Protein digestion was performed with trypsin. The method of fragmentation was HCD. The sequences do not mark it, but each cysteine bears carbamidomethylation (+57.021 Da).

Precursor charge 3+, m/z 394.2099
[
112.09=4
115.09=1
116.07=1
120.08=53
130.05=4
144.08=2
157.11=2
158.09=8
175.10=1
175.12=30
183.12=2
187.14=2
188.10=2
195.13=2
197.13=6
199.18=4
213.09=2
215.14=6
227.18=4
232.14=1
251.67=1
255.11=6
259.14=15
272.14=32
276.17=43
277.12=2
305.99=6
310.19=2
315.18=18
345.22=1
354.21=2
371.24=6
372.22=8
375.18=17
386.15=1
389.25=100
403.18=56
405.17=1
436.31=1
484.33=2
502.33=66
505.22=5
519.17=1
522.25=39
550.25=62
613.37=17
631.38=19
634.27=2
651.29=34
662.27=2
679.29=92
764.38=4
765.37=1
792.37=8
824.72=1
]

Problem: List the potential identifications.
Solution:
1) RDMFEILTR (0.99)

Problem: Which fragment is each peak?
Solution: 175.12 [y1], 276.17 [y2], 389.25 [y3], 195.13 [y3^2], 502.33 [y4], 251.67 [y4^2], 631.38 [y5], 272.14 [b2], 403.18 [b3], 550.25 [b4], 679.29 [b5], 792.37 [b6], 157.11 [y1-18], 158.09 [y1-17], 259.14 [y2-17], 371.24 [y3-18], 372.22 [y3-17], 484.33 [y4-18], 613.37 [y5-18], 255.11 [b2-17], 386.15 [b3-17], 375.18 [a3], 522.25 [a4], 651.29 [a5], 764.38 [a6], 187.14 [internal LT-28], 197.13 [internal LT-18], 199.18 [internal IL-28], 215.14 [internal LT], 227.18 [internal IL], 277.12 [internal FE], 112.09 [imm R-17], 120.08 [imm F]

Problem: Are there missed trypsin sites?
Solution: Uncut after R1; total 1.

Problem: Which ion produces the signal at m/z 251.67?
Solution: It is y4^2 at m/z 251.67: the last 4 residues (ILTR), charge 2+.

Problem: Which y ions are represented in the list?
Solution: y1, y2, y3, y4 and y5.